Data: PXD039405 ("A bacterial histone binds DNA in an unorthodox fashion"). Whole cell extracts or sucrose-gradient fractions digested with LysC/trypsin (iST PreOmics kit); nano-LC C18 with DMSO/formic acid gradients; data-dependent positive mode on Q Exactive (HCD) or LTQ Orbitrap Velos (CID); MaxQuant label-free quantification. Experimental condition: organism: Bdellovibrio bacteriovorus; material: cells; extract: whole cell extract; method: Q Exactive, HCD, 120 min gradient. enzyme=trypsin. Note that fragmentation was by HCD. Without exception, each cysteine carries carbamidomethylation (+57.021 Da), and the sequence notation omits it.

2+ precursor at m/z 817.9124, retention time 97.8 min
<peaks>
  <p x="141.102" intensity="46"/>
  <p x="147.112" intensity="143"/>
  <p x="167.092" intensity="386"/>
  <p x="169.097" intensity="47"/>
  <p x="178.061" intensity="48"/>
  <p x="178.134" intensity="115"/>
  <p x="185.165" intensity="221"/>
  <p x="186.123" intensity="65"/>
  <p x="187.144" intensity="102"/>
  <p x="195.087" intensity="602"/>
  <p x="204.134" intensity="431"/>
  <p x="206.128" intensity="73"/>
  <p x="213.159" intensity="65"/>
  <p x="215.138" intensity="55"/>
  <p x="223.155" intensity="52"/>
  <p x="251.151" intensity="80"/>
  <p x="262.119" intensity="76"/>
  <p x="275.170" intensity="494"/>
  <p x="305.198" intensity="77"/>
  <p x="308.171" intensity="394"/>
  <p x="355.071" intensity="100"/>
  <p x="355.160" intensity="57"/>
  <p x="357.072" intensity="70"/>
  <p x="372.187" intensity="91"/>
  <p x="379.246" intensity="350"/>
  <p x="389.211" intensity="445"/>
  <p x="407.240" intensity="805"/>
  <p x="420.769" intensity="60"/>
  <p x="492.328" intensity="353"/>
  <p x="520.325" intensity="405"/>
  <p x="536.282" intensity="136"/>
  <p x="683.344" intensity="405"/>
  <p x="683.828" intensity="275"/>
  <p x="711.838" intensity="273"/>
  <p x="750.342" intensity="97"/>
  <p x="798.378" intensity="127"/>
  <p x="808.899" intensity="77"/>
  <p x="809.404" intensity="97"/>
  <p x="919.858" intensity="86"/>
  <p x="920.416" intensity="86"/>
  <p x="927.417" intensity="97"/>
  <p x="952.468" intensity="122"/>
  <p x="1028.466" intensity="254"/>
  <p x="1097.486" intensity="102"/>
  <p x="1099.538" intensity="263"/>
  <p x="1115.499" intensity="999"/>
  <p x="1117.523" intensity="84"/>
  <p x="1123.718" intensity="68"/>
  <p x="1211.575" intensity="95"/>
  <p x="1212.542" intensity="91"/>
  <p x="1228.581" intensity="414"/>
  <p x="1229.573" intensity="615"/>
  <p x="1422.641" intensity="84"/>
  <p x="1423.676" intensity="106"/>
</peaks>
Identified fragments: 147.112 (y1 +K) | 204.134 (y2 +G) | 275.170 (y3 +A) | 389.211 (y4 +N) | 536.282 (y5 +F) | 683.344 (y6 +F) | 798.378 (y7 +D) | 927.417 (y8 +E) | 1028.466 (y9 +T) | 1115.499 (y10 +S) | 1228.581 (y11 +L) | 711.838 (y13²⁺ +GH) | 213.159 (b2 +LV) | 407.240 (b4 +GH) | 520.325 (b5 +L) | 952.468 (b9) | 1099.538 (b10 +F) | 186.123 (y2-H2O) | 372.187 (y4-NH3) | 1097.486 (y10-H2O) | 185.165 (a2) | 379.246 (a4) | 492.328 (a5) | 808.899 (precursor-H2O²⁺) | 809.404 (precursor-NH3²⁺) | 167.092 (internal-GH-CO) | 195.087 (internal-GH) | 223.155 (internal-HL-CO) | 251.151 (internal-HL) | 262.119 (internal-FN) | 308.171 (internal-GHL)
Best match: LVGHLSTEDFFNAGK
How sure: very strong
Formula: C74H111N19O23; Mass error: +0.1 ppm; Explained intensity: 78%; Protein: YCE I like family protein (B9G79_09095, A0A1Z3N8E5); Precursor neutral mass: 1633.810 Da